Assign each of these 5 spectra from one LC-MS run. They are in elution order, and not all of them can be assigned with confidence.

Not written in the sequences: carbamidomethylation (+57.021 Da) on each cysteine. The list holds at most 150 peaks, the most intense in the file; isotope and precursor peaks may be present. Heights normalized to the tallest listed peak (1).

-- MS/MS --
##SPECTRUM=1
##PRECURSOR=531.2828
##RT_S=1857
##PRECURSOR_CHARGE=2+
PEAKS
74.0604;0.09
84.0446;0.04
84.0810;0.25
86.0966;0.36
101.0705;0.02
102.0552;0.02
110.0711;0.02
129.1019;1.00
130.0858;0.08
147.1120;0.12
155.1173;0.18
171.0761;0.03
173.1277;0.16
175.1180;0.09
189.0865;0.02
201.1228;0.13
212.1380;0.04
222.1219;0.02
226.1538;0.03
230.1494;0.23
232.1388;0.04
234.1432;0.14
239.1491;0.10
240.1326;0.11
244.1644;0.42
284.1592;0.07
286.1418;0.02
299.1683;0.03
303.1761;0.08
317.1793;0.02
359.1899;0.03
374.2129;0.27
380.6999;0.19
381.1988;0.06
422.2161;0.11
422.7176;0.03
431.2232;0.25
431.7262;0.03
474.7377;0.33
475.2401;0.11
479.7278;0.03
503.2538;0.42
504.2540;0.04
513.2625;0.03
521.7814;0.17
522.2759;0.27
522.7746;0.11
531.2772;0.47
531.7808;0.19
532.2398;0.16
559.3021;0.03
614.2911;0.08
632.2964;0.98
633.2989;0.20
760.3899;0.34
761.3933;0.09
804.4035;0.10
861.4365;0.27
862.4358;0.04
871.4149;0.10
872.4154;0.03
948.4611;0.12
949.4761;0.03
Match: LSTKEEAAGR 0.99
Annotated peaks: immonium T 74.0604, immonium E-H2O 84.0446, immonium K-NH3 84.0810, immonium L/I 86.0966, immonium E 102.0552, internal ST-H2O 171.0761, a2 173.1277, y1 175.1180, internal ST 189.0865, b2 201.1228, internal TK-H2O 212.1380, internal TK 230.1494, y2 232.1388, b3-H2O 284.1592, internal STK-H2O 299.1683, y3 303.1761, internal STK 317.1793, internal TKE 359.1899, y4 374.2129, y7²⁺ 380.6999, y7²⁺ iso1 381.1988, y8-H2O²⁺ 422.2161, y8-H2O²⁺ iso1 422.7176, y8²⁺ 431.2232, y8²⁺ iso1 431.7262, y9²⁺ 474.7377, y9²⁺ iso1 475.2401, y5 503.2538, y5 iso1 504.2540, precursor-H2O²⁺ 522.2759, precursor-H2O²⁺ iso1 522.7746, precursor²⁺ 531.2772, precursor²⁺ iso1 531.7808, b5 559.3021, y6-H2O 614.2911, y6 632.2964, y6 iso1 633.2989, y7 760.3899, y7 iso1 761.3933, y8 861.4365, y8 iso1 862.4358, y9 948.4611

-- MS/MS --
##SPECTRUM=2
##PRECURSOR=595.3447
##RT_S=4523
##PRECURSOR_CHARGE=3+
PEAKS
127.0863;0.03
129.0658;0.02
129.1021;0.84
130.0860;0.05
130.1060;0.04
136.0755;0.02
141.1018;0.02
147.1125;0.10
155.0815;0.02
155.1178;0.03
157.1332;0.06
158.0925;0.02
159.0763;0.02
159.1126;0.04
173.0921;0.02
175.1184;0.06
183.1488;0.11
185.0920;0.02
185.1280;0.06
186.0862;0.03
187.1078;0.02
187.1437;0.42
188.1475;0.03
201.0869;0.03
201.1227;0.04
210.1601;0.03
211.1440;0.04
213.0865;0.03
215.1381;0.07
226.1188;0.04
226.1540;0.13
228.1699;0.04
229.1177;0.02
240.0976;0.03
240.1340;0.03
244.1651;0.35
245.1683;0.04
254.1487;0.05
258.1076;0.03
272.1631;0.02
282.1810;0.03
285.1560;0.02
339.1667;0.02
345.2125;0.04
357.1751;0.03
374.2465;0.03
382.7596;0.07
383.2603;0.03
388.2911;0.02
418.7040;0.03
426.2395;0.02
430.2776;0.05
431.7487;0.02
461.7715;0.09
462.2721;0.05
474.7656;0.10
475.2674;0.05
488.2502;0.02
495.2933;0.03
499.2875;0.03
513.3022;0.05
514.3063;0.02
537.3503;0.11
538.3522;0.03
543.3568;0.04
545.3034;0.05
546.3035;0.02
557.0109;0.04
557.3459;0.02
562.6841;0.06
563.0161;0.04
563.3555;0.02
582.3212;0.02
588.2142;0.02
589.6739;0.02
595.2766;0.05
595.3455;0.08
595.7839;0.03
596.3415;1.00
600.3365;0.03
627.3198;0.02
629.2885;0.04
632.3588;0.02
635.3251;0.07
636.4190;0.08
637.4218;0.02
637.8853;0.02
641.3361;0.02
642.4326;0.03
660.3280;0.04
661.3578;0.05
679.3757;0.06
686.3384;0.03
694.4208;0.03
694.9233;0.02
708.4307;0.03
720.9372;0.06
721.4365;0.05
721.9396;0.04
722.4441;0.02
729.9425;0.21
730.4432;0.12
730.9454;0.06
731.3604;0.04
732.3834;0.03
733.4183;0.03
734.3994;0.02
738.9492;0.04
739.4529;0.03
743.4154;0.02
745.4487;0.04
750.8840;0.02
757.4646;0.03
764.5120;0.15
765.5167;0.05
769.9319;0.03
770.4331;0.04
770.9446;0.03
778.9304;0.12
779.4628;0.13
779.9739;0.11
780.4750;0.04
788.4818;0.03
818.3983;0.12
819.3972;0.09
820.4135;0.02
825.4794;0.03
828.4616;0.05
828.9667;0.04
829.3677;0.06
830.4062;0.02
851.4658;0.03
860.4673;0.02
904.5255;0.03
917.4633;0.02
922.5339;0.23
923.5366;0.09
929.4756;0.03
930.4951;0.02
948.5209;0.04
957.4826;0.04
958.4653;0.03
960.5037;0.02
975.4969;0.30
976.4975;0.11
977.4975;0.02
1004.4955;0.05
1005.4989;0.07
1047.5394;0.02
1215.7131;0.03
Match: no peptide assigned

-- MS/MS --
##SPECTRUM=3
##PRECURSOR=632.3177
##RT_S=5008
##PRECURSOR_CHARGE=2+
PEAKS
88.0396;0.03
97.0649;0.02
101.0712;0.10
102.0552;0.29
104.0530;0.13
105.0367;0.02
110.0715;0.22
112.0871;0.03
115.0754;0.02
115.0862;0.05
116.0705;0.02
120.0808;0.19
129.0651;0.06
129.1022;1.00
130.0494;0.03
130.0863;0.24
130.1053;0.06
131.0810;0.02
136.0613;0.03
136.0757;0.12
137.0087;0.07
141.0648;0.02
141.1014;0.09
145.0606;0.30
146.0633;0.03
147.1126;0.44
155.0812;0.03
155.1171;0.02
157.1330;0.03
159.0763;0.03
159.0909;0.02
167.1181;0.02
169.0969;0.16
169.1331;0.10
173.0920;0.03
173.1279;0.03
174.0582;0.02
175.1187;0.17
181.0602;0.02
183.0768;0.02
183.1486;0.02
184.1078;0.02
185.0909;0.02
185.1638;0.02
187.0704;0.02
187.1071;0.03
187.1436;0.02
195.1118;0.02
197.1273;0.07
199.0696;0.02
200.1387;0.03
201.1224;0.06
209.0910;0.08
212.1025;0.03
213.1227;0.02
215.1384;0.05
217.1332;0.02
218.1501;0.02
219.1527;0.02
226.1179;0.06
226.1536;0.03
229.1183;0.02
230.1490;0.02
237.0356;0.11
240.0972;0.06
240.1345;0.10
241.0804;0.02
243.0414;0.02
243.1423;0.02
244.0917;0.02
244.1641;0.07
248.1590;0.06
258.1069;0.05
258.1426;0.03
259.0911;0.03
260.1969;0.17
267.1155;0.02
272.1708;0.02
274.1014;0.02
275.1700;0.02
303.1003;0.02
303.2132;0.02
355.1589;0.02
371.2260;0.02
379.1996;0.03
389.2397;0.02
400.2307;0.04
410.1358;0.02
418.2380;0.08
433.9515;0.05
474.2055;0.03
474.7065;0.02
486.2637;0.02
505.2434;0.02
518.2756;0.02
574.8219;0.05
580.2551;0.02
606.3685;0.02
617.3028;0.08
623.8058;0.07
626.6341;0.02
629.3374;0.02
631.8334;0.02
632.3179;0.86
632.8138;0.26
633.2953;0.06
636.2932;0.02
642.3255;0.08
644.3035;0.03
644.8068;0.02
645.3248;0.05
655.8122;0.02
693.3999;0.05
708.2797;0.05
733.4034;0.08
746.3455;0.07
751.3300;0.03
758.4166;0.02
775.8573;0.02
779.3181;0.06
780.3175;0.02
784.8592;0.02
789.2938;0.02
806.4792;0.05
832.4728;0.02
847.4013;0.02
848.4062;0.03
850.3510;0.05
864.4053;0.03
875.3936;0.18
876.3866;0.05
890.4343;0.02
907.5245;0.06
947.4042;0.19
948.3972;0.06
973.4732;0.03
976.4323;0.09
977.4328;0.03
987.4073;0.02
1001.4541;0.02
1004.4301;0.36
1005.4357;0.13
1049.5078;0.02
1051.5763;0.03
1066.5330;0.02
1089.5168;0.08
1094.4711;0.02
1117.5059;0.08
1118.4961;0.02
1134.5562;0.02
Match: RISEMEEELK 0.75
Annotated peaks: immonium E 102.0552, immonium M 104.0530, immonium R-NH3 112.0871, y1-H2O 129.1022, y1-NH3 130.0863, y1-H2O iso1 130.1053, y1 147.1126, y2 260.1969, y3-H2O 371.2260, y3 389.2397, b4 486.2637, y4 518.2756, b5 617.3028, precursor-NH3²⁺ 623.8058, b6 746.3455, b7 875.3936, y8-H2O 976.4323, y8-H2O iso1 977.4328, b8-NH3 987.4073, b8 1004.4301, b8 iso1 1005.4357, y9-H2O 1089.5168, b9 1117.5059

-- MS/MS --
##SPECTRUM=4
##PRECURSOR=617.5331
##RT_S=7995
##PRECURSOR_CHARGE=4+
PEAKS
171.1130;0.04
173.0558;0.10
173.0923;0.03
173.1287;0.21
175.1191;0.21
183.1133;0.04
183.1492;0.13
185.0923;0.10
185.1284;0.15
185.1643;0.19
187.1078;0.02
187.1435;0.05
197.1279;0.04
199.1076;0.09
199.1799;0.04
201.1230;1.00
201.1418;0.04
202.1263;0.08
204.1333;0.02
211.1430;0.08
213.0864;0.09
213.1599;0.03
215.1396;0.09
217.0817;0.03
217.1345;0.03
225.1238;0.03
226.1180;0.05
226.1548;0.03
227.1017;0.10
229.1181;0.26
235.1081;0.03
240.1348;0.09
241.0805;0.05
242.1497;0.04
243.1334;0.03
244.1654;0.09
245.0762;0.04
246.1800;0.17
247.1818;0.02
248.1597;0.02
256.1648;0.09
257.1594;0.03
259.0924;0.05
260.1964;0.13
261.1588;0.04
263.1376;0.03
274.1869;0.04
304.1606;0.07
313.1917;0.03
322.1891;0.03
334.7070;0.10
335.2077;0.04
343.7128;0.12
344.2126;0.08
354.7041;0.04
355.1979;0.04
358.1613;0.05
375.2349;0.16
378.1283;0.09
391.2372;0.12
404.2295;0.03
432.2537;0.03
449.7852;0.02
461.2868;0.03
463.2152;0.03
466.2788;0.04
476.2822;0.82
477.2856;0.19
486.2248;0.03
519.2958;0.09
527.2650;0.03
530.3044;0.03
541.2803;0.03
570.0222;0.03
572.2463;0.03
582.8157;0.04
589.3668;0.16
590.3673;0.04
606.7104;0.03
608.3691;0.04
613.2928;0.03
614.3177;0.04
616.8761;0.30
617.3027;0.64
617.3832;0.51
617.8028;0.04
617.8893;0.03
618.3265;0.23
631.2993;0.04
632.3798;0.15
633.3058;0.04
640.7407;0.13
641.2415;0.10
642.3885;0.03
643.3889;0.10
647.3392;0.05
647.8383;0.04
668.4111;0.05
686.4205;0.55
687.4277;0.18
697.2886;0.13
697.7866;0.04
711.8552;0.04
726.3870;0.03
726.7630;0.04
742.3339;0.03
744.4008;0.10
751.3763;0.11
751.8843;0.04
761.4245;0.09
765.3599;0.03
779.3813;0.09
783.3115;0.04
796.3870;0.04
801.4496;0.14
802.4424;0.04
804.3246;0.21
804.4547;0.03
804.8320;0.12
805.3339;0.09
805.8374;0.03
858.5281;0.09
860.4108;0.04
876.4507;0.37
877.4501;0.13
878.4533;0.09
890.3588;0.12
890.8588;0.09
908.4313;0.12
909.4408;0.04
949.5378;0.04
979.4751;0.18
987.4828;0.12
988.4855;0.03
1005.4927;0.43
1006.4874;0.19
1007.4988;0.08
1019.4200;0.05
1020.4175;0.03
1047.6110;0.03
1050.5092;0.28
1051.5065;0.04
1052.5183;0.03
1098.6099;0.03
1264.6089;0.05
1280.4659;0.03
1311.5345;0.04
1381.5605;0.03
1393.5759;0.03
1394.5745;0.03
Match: no reliable match

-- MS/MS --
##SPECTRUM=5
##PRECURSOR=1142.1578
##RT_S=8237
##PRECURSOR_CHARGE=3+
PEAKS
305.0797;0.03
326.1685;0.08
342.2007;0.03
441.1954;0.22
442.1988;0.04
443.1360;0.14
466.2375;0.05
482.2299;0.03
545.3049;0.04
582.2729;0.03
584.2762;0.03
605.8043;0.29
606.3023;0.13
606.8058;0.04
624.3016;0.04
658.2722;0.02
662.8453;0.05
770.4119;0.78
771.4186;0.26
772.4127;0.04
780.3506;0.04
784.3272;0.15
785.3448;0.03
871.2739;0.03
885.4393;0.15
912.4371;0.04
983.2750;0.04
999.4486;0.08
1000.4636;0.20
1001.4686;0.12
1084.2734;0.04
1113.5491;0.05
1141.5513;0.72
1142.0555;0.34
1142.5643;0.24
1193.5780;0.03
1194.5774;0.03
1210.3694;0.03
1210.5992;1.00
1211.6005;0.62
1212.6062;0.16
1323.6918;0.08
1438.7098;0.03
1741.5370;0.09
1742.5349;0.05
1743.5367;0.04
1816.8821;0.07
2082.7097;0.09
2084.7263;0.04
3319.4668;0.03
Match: unknown

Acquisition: Species listed for the study: Macaca mulatta and Rattus norvegicus. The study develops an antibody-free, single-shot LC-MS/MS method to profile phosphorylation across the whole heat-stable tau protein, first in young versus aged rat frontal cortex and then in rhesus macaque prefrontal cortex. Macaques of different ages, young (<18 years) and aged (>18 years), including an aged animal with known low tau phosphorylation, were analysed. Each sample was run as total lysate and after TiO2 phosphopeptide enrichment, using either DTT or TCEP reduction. Recorded for this sample: material: dorsolateral prefrontal cortex; time: 28.6 years of age; age group: aged; extract: heat-stable fraction, total lysate (unenriched). Proteolysis was carried out with trypsin. Which instrument? Q Exactive.